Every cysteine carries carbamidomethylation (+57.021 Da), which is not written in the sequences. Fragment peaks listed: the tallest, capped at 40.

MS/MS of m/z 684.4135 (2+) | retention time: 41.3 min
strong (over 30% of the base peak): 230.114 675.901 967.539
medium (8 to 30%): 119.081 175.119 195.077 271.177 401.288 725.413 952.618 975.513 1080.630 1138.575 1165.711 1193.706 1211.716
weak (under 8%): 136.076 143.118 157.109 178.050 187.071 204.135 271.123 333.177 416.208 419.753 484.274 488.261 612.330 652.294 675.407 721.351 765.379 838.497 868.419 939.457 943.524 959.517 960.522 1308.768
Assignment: RMQPVLLEIIR, very strong
Modified residues: none
Chemical formula: C61H110N18O15S
Monoisotopic mass: 1366.8119 Da
Precursor error: +0.4 ppm
Matched intensity: 64%
Bond coverage: 8 of 10
Protein: Uncharacterized protein (CLI71_05810, A0A2A6EFX6)
Protein positions: 143-153
Protein's organism: Prevotella intermedia
Measured neutral mass: 1366.812 Da
Fragment assignments:
| m/z | ion |
|---|---|
| 175.119 | y1 |
| 401.288 | y3 |
| 952.618 | y8 |
| 1211.716 | y10 |
| 416.208 | b3 |
| 612.330 | b5 |
| 725.413 | b6 |
| 838.497 | b7 |
| 419.753 | b7(2+) |
| 967.539 | b8 |
| 484.274 | b8(2+) |
| 1080.630 | b9 |
| 1193.706 | b10 |
| 157.109 | y1-H2O |
| 271.177 | y2-NH3 |
| 271.123 | b2-NH3 |
| 1165.711 | a10 |
| 675.407 | precursor-H2O(2+) |
| 675.901 | precursor-NH3(2+) |

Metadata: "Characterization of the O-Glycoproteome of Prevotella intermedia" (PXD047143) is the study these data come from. Biological source: Prevotella intermedia ATCC 25611 = DSM 20706. Experimental condition: strain: ATCC 25611. Digested with trypsin. The spectra were recorded on Orbitrap Fusion Lumos.